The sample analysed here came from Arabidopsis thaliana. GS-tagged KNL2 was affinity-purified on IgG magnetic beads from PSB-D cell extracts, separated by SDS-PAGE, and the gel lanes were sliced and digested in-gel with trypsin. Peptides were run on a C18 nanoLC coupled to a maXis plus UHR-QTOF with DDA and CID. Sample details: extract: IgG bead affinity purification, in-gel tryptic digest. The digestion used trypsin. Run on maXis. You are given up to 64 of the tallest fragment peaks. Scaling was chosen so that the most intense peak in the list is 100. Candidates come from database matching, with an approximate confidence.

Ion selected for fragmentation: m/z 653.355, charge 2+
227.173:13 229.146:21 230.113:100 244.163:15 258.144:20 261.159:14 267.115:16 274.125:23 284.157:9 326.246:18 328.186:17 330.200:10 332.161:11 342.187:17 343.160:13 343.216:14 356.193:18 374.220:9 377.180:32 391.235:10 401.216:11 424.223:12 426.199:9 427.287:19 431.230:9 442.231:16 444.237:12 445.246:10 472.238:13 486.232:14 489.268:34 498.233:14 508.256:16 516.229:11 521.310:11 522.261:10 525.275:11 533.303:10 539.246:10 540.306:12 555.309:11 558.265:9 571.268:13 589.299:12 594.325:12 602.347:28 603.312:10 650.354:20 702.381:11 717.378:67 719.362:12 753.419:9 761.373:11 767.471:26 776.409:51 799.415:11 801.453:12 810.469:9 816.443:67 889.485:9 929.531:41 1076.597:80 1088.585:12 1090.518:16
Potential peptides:
#1 TQFLVDLNVEK, probability 99%
Modified residues: none
Calculated mass: 1304.6976 Da
Share of listed intensity explained: 46%
Bond coverage: 6 of 10
Ion assignments: 230.11 is b2; 258.14 is y2-H2O; 261.16 is internal FL; 328.19 is internal LVD; 343.16 is internal DLN; 377.18 is b3; 442.23 is internal VDLN; 472.24 is y4-NH3; 489.27 is y4; 594.33 is y10-NH3^2; 602.35 is y5; 717.38 is y6; 799.42 is y7-NH3; 816.44 is y7; 929.53 is y8; 1076.60 is y9